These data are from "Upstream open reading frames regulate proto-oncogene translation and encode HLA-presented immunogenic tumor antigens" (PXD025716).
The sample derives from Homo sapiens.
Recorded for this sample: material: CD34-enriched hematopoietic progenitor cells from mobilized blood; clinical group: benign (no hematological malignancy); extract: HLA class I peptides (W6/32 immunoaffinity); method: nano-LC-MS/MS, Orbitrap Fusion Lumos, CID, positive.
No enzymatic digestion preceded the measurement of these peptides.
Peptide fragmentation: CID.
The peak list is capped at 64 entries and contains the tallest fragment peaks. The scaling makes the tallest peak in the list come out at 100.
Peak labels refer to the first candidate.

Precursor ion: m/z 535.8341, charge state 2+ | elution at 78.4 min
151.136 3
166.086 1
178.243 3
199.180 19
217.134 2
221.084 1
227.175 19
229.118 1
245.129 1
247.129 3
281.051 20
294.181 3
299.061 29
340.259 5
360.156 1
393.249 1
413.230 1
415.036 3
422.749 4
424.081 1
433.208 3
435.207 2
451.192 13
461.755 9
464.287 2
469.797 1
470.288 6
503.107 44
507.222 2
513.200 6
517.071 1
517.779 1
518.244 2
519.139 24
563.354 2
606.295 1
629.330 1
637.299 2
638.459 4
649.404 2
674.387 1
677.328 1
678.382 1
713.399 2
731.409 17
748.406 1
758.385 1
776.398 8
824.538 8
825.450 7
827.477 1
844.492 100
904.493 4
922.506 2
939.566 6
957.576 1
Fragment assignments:
y2 +DL: 247.129
y3 +W: 433.208
y5 +KI: 674.387
y6 +G: 731.409
y7 +L: 844.492
y7++: 422.749
y8 +I: 957.576
b2 +LI: 227.175
b3 +L: 340.259
b6 +GKI: 638.459
b7 +W: 824.538
b8 +D: 939.566
b8++: 470.288
y2-H2O: 229.118
y6-H2O: 713.399
a2: 199.180
Assignment: LILGKIWDL
Estimated confidence: medium
Also possible: IILGKIWDL [very low]